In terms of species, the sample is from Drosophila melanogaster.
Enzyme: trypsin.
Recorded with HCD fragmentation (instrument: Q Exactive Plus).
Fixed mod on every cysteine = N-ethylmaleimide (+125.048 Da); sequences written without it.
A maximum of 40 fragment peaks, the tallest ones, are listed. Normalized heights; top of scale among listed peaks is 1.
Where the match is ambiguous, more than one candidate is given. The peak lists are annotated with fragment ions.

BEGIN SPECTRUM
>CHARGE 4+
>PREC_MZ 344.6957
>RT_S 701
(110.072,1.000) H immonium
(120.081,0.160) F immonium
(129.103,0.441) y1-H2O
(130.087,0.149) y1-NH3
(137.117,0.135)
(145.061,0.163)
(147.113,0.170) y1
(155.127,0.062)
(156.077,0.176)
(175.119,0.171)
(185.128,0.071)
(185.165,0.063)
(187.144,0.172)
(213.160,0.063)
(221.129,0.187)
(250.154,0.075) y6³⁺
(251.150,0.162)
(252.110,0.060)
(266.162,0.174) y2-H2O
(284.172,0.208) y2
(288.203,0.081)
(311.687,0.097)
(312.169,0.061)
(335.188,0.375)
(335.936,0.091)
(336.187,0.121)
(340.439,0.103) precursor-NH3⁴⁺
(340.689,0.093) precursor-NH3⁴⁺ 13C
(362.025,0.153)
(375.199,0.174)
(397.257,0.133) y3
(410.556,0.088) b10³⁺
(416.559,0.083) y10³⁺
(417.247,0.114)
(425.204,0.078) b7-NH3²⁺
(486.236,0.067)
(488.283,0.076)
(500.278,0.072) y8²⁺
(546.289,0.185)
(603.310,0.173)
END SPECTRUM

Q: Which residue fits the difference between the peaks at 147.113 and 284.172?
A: Delta = 137.059; match: histidine (H) (residue mass 137.059).

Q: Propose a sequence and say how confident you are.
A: KTFNHHTLIHK
Chance of being right: 99%
Competing matches: n/a

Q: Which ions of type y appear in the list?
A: y1, y2, y3, y6, y8 and y10.

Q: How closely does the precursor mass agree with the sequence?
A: A theoretical m/z of 344.6953 puts the error at +1.2 ppm.

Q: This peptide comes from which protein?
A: Serendipity locus protein delta (Sry-delta, P07664), residues 321 to 331.